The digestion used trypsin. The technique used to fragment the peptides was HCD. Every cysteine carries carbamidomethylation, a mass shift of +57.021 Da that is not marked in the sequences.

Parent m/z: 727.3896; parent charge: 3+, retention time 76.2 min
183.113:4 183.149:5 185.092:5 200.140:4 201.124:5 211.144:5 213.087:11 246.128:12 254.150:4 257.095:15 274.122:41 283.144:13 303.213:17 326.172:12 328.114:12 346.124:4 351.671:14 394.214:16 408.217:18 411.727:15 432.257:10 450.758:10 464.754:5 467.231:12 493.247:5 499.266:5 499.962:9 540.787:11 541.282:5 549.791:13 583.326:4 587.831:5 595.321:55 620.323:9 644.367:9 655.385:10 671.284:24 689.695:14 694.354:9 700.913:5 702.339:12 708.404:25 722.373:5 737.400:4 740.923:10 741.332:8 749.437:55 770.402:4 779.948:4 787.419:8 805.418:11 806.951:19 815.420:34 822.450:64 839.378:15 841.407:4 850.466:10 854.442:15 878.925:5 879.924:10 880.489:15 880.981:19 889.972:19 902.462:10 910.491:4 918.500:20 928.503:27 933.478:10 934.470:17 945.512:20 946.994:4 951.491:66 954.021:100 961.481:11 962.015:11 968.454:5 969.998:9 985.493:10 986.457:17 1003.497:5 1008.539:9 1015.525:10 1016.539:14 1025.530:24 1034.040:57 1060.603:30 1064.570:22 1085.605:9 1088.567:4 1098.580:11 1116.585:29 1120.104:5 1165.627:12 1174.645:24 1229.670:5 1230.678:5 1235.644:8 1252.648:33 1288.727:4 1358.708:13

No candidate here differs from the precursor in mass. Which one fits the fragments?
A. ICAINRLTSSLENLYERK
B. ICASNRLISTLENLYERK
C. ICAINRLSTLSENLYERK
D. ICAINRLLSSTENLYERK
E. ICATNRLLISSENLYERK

Choice B, ICASNRLISTLENLYERK. The counts of b and y ions that match are 15 for A, 24 for B, 16 for C, 13 for D and 13 for E.

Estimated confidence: 99%
Annotated peaks: 183.11 = int IS-18, 201.12 = int IS, 246.13 = a2, 274.12 = b2, 303.21 = y2, 351.67 = b6^2, 408.22 = b7^2, 411.73 = y6^2, 432.26 = y3, 464.75 = b8^2, 499.27 = b9-18^2, 549.79 = b10-18^2, 595.32 = y4, 689.70 = y17^3, 702.34 = b6, 708.40 = y5, 787.42 = a7, 805.42 = y6-17, 815.42 = b7, 822.45 = y6, 910.49 = b8-18, 918.50 = y15^2, 928.50 = b8, 933.48 = y7-18, 934.47 = y7-17, 945.51 = y16-17^2, 951.49 = y7, 954.02 = y16^2, 1015.53 = b9, 1025.53 = y17-17^2, 1034.04 = y17^2, 1064.57 = y8, 1098.58 = b10-18, 1116.59 = b10, 1165.63 = y9, 1229.67 = b11, 1230.68 = b11 isotope, 1252.65 = y10, 1358.71 = b12
Probable co-eluting peptide: TEDPDLPAFYFDPLINPISHRHSVK (4+), giving 346.12 = b3, 671.28 = b6, 839.38 = b8, 850.47 = y7, 1060.60 = y9, 1174.65 = y10